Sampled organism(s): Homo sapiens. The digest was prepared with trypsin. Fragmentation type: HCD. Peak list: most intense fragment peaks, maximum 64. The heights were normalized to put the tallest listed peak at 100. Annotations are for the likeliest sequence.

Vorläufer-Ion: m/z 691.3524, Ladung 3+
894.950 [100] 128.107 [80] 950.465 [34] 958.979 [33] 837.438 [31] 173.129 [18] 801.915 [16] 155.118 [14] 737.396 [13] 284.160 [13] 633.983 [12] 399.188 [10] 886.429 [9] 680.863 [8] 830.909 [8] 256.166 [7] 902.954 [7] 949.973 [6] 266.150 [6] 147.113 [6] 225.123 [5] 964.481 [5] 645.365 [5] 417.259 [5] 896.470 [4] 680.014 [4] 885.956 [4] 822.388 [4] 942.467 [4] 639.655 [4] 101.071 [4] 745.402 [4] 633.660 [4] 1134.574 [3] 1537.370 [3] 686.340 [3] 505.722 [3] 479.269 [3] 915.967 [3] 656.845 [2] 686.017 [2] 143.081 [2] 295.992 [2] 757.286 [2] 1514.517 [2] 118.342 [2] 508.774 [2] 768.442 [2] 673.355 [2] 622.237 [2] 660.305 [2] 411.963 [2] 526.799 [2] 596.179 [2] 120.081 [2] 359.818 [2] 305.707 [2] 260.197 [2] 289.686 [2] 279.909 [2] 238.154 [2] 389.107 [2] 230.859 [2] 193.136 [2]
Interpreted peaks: y1+ +K = 147.113; y3+ +RN = 417.259; y5+ +LD = 645.365; y11++ = 680.863; y12++ +I = 737.396; y13++ +E = 801.915; y14++ +A = 837.438; y15++ +D = 894.950; y16++ +Q = 958.979; y16+++ = 639.655; b2+ +[Acetyl]-LQ = 284.160; b3+ +D = 399.188; b9++ = 526.799; y15-H2O++ = 885.956; y15-NH3++ = 886.429; y16-H2O++ = 949.973; y16-NH3++ = 950.465; b2-H2O+ = 266.150; a1+ = 128.107; a2+ = 256.166; imm Q = 101.071
Sequence: [Acetyl]-LQDAEIARLMEDLDRNK - 99%
PTMs: acetylation on the N-terminus
Monoisotopic mass: 2071.0368 Da
Mass error: -0.7 ppm
Matched intensity: 71%
Protein's organism: Homo sapiens
Order taken from the database: A7-L9, M10-D12, L13-D14, R15-N16